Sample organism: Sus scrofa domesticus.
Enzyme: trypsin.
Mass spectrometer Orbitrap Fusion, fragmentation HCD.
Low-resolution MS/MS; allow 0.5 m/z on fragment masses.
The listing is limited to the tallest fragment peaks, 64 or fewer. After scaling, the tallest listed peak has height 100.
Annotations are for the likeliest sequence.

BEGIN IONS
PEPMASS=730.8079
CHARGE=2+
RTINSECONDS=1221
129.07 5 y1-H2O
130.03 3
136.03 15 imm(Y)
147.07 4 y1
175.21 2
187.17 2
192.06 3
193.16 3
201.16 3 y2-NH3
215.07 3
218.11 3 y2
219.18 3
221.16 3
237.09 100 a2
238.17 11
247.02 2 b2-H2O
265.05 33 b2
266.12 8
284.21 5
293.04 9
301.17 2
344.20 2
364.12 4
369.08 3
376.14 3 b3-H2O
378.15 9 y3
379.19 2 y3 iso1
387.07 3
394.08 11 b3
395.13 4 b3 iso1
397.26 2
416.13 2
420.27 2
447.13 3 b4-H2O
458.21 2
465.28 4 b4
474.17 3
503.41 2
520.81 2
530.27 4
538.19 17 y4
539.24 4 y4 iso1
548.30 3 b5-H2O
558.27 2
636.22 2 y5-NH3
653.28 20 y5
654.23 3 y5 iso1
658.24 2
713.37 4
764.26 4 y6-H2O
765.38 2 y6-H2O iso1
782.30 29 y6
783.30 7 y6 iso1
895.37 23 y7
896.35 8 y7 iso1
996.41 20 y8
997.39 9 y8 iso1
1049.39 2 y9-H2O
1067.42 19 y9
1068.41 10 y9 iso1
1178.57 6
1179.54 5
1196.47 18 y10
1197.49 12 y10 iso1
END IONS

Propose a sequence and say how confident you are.
TYEATLEDC(cam)C(cam)AK (near certain)

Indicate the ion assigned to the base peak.
m/z 237.09, ion a2, the first 2 residues (TY), charge 1+, minus CO.

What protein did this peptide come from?
Albumin (A0A8D0Q3F1), residues 470 to 481; number of other genes with the same peptide: 11.

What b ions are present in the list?
b2, b3 and b4.

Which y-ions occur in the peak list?
y1, y2, y3, y4, y5, y6, y7, y8, y9 and y10.